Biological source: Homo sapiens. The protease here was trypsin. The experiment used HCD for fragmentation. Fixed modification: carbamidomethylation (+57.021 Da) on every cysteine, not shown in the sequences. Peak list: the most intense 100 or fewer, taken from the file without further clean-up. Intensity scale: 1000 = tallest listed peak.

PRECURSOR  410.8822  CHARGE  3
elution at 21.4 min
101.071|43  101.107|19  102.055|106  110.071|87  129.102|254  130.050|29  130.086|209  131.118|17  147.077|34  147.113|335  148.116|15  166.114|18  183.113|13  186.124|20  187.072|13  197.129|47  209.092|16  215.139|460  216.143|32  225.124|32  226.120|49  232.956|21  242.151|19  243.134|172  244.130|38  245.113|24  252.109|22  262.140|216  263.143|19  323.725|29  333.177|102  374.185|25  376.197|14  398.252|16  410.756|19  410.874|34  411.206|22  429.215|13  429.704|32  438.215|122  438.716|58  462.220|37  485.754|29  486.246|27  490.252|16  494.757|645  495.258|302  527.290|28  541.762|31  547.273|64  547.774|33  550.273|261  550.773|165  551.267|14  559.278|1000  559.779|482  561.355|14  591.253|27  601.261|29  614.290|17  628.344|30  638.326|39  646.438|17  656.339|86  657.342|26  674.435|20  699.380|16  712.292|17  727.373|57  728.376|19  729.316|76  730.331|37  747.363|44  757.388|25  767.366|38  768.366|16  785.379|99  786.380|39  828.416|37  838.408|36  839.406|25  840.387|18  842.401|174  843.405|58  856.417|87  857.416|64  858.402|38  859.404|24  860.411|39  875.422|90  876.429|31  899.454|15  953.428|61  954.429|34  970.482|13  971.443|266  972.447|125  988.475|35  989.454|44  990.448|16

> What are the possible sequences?
IELQREEADK 99%

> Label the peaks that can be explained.
147.113: y1
262.140: y2
333.177: y3
462.220: y4
747.363: y6
374.185: y6(2+)
875.422: y7
438.215: y7(2+)
494.757: y8(2+)
559.278: y9(2+)
243.134: b2
129.102: y1-H2O
130.086: y1-NH3
244.130: y2-H2O
245.113: y2-NH3
730.331: y6-NH3
858.402: y7-NH3
429.704: y7-NH3(2+)
485.754: y8-H2O(2+)
486.246: y8-NH3(2+)
550.273: y9-H2O(2+)
225.124: b2-H2O
215.139: a2
187.072: internal-AD
242.151: internal-LQ
398.252: internal-LQR
527.290: internal-ELQR
101.071: immonium Q
101.107: immonium K
102.055: immonium E
148.116: y1 M+1
216.143: a2 M+1
263.143: y2 M+1
438.716: y7(2+) M+1
495.258: y8(2+) M+1
550.773: y9-H2O(2+) M+1
559.779: y9(2+) M+1
859.404: y7-NH3 M+1
876.429: y7 M+1

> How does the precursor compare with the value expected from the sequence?
Error in ppm: -0.3 (calculated m/z 410.8823).

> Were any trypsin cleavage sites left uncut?
Yes: after R5 (1 in all).